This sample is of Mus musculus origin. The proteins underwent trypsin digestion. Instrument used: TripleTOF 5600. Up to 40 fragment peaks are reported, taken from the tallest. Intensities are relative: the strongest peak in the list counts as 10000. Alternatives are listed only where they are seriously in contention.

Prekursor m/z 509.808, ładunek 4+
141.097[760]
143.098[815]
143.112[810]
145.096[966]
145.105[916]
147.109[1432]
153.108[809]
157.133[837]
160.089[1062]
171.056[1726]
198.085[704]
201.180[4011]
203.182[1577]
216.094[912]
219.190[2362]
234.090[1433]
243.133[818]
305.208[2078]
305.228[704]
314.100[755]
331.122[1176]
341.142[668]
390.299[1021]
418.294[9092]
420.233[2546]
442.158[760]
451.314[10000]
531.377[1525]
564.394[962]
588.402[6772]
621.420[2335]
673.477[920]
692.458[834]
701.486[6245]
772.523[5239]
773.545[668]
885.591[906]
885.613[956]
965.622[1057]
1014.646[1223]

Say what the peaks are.
451.314 [y1]; 564.394 [y2]; 621.420 [y3]; 692.458 [y4]; 418.294 [b1]; 531.377 [b2]; 588.402 [b3]; 701.486 [b4]; 772.523 [b5]; 885.613 [b6]; 1014.646 [b7]; 390.299 [a1]; 243.133 [internal IE]; 331.122 [internal SQD]

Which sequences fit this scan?
(itraq8)-ILGLAIESQDAGIK(itraq8), 0.99

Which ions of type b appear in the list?
b1, b2, b3, b4, b5, b6 and b7.

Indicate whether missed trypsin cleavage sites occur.
It has none.

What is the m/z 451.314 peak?
mz=451.314; ion=y1; description=the last residue (K), charge 1+

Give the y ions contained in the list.
y1, y2, y3 and y4.